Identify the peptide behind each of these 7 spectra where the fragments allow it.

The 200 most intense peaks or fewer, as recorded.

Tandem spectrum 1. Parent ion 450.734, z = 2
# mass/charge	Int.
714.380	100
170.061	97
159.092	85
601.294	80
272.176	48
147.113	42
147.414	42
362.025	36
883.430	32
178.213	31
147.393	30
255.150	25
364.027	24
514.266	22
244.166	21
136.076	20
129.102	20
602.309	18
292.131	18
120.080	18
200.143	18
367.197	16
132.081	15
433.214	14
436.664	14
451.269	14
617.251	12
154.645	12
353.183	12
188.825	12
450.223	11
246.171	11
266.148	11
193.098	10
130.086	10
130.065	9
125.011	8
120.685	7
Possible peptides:
1. WLSFGYK, probability 95%
Formula: C46H61N9O10 | Cleavages seen: 5 of 6
Peak identities: 120.080 [immonium F] | 129.102 [y1-H2O] | 130.086 [y1-NH3] | 136.076 [immonium Y] | 147.113 [y1] | 159.092 [immonium W] | 272.176 [a2] | 367.197 [y3] | 514.266 [y4] | 601.294 [y5] | 714.380 [y6]

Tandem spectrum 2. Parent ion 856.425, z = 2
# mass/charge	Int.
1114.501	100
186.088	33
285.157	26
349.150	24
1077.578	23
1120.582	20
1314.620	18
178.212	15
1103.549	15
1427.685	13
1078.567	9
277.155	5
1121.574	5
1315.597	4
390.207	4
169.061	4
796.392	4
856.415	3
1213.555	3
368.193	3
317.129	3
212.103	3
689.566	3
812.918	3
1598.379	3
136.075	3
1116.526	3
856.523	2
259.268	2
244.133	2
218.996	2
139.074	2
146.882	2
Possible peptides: no confident match

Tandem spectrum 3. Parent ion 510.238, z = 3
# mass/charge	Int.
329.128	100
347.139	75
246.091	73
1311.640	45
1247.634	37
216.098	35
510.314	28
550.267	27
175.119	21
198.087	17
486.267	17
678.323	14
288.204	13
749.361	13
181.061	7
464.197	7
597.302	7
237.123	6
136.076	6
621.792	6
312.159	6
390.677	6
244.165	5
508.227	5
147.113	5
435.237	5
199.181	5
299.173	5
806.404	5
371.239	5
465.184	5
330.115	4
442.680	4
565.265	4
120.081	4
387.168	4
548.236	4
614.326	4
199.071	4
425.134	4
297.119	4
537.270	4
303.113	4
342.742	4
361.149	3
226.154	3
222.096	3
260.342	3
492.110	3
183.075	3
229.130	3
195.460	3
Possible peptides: no confident match

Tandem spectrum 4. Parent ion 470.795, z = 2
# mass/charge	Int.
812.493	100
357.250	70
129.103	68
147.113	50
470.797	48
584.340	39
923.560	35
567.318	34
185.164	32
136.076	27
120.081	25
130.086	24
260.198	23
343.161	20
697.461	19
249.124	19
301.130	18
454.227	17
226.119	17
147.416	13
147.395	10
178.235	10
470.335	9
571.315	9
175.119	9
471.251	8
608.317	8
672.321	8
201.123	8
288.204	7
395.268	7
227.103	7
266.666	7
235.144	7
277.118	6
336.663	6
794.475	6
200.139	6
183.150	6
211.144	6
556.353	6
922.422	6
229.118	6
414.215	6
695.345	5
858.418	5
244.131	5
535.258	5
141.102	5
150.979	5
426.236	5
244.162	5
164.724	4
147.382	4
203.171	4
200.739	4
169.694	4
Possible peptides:
1. KDLNLPLK, probability 80%
2. another sequence or form, probability 20%
Peak identities: 129.103 [y1-H2O] | 130.086 [y1-NH3] | 147.113 [y1] | 183.150 [int(LP-CO)] | 201.123 [int(DL-CO)] | 211.144 [int(LP)] | 226.119 [b2-H2O] | 227.103 [b2-NH3] | 229.118 [int(DL)] | 244.131 [b2] | 260.198 [y2] | 343.161 [int(DLN)] | 357.250 [y3] | 454.227 [b4-NH3] | 470.797 [precursor++] | 567.318 [b5-NH3] | 584.340 [b5] | 697.461 [y6] | 794.475 [b7] | 812.493 [y7]

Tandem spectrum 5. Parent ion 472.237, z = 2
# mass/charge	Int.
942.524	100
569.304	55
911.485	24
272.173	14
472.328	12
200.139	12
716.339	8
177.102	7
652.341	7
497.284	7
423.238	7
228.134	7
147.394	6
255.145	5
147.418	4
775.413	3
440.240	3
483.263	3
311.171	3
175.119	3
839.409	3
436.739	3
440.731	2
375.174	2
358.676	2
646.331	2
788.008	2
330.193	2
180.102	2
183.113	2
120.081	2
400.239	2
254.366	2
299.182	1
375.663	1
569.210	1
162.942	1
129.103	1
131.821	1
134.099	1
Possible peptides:
1. NLM(ox)PAEPR, probability 60%
2. another sequence or form, probability 40%
Peak identities: 175.119 [y1] | 200.139 [a2] | 228.134 [b2] | 255.145 [y2-NH3] | 272.173 [y2] | 311.171 [b3-CH4SO] | 358.676 [y6++] | 375.174 [b3] | 440.240 [precursor-CH4SO++] | 569.304 [y5] | 652.341 [y6-CH4SO] | 716.339 [y6]

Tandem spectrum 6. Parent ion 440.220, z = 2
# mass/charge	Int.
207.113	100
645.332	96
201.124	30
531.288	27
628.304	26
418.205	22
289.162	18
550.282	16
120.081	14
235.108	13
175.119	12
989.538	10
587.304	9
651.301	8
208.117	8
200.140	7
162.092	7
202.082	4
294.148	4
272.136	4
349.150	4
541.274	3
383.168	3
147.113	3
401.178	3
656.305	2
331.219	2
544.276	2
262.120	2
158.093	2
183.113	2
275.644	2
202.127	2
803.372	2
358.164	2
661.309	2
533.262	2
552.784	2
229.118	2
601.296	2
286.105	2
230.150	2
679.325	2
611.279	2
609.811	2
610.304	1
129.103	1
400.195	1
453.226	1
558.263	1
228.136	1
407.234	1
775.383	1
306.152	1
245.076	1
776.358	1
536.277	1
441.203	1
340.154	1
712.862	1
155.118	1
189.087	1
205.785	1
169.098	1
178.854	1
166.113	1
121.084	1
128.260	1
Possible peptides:
1. SFNIENR, probability 80%
2. another sequence or form, probability 20%
Peak identities: 120.081 [immonium F] | 121.084 [immonium F isotope] | 158.093 [y1-NH3] | 175.119 [y1] | 200.140 [int(NI-CO)] | 207.113 [a2] | 208.117 [a2 isotope] | 228.136 [int(NI)] | 235.108 [b2] | 262.120 [int(FN)] | 272.136 [y2-NH3] | 289.162 [y2] | 349.150 [b3] | 400.195 [y3-H2O] | 401.178 [y3-NH3] | 418.205 [y3] | 531.288 [y4] | 628.304 [y5-NH3] | 645.332 [y5]

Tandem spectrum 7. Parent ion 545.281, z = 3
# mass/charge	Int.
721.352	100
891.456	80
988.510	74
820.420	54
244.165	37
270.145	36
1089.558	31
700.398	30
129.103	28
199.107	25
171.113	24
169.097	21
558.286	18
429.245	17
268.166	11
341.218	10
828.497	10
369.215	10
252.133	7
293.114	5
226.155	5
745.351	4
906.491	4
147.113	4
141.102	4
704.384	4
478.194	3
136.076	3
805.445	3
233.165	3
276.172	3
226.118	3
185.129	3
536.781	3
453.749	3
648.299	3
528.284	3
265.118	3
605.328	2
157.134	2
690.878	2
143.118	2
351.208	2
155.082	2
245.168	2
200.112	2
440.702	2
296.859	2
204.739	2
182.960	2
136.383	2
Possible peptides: unassigned

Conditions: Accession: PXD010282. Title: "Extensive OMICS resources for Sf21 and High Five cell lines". Species listed for the study: Spodoptera frugiperda and Trichoplusia ni. The protease used was trypsin. Fragment peaks have been charge-reduced to 1+ wherever their charge could be determined.